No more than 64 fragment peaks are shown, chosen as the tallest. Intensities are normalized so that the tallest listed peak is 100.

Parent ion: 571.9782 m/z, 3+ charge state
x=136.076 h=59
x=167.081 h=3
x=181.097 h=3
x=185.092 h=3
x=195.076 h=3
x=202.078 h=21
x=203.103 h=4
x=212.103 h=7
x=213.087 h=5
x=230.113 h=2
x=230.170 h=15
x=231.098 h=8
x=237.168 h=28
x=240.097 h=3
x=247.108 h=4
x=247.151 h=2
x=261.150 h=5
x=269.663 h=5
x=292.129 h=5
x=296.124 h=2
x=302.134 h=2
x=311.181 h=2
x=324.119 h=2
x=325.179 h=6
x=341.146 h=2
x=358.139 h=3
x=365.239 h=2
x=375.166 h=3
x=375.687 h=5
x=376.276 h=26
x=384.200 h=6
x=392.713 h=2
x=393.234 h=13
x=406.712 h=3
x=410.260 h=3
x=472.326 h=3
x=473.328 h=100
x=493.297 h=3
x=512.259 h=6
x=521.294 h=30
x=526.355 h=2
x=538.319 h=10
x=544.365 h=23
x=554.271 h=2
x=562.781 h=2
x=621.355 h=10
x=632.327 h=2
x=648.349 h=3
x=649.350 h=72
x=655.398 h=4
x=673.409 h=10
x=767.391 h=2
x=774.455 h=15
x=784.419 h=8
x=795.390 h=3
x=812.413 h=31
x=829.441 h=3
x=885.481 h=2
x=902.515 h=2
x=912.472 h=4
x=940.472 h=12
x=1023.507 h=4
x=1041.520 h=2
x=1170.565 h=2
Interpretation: (tmt)-YQQYQTEAPK(tmt), very high, 99%
PTMs: a TMT 6/10/11-plex tag on the N-terminus and a TMT 6/10/11-plex tag on K10
Molecular formula: C72[13C]8H122N16[15N]2O23
Monoisotopic mass: 1712.9139 Da
Precursor error: -0.7 ppm
Matched intensity: 81%
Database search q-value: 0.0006
Protein match: OmpH family outer membrane protein (EU348_12730, A0A411DNX3)
Residues: 69-78
Neutral mass: 1712.913 Da
Order not fixed by the main ion series: none
Matched peaks:
- immonium Y, 136.076
- int TE-28, 203.103
- int QT-18, 212.103
- int TE-18, 213.087
- int QT, 230.113
- whole tag, 230.170
- int TE, 231.098
- y2^2+, 237.168
- int QY, 292.129
- int TEA, 302.134
- a1, 365.239
- y1, 376.276
- b1, 393.234
- y2, 473.328
- a2, 493.297
- b2, 521.294
- y3-18, 526.355
- y3, 544.365
- a3, 621.355
- b3-17, 632.327
- b3, 649.350
- y4-18, 655.398
- y4, 673.409
- y5, 774.455
- a4, 784.419
- b4-17, 795.390
- b4, 812.413
- y6-17, 885.481
- y6, 902.515
- a5, 912.472
- b5, 940.472
- b6-18, 1023.507
- b6, 1041.520
- b7, 1170.565

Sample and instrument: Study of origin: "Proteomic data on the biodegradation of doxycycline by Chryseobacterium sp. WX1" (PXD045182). Sample source (organism): Chryseobacterium sp. P567. Experimental condition: strain: WX1; material: cells; time: 24 h; medium: doxycycline degradation medium. Cleavage enzyme: trypsin. MS instrument: Orbitrap Exploris 480 | fragmentation: HCD.